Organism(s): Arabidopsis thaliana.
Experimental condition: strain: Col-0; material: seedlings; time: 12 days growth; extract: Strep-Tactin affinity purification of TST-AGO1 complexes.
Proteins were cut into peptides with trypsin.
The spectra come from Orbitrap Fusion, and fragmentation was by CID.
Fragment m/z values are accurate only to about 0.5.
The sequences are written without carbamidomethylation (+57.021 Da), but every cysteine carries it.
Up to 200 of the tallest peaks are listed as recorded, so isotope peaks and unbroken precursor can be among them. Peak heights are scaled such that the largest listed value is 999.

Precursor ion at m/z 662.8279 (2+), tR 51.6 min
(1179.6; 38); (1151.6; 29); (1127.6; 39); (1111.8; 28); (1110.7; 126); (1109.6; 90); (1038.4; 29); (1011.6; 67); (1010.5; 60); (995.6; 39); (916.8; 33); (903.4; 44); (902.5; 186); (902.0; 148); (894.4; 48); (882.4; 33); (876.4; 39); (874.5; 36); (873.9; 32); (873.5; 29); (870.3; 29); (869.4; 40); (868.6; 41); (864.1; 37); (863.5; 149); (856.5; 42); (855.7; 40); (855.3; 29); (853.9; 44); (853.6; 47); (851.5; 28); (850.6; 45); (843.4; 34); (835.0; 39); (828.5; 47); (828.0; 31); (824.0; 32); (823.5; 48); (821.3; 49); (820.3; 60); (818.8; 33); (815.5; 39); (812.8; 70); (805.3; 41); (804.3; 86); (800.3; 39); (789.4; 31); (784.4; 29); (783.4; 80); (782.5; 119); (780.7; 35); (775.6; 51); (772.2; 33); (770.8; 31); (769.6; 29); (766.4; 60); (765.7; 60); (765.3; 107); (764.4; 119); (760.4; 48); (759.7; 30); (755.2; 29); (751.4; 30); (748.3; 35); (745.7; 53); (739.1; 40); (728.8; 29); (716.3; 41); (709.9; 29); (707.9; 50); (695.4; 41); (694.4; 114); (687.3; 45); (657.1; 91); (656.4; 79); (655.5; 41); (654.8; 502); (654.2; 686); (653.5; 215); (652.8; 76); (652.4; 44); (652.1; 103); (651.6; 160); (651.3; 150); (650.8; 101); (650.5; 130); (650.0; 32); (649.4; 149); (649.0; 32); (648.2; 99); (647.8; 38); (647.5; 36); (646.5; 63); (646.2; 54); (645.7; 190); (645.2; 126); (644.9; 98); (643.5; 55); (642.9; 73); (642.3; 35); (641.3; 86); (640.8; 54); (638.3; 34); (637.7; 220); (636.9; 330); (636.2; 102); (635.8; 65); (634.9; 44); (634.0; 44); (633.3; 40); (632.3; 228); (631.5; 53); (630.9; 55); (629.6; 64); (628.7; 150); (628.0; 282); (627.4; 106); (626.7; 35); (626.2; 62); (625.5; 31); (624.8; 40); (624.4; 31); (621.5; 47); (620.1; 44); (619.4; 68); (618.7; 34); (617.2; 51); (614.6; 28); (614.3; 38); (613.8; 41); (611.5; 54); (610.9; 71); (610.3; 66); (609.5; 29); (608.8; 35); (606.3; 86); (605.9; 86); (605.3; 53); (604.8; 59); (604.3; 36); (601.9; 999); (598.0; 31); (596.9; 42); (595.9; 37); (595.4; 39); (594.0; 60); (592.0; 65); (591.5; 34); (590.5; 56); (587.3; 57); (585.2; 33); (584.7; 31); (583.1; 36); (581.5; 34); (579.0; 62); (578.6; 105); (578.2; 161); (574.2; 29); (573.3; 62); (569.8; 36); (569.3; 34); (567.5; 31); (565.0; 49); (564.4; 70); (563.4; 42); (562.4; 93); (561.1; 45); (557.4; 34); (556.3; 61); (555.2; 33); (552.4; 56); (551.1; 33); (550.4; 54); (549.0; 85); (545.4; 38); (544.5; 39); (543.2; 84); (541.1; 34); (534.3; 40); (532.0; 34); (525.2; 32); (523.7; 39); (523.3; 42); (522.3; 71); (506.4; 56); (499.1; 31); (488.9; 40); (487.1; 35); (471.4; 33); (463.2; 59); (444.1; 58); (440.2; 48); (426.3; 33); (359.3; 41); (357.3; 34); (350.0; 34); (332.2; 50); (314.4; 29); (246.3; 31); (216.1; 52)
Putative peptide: SQVEVMEFEVK, probability 99%
Calculated mass: 1323.6381 Da
Precursor mass error: +2.4 ppm
Intensity explained: 15%
Stretches of unproven order: S1-Q2, V3-V5, F8-E9, V10-K11
Peak annotations: 216.1 = b2, 246.3 = y2, 522.3 = y4, 543.2 = b5, 651.6 = y5, 654.2 = parent-H2O²⁺, 654.8 = parent-NH3²⁺, 764.4 = y6-H2O, 782.5 = y6, 863.5 = y7-H2O, 1109.6 = y9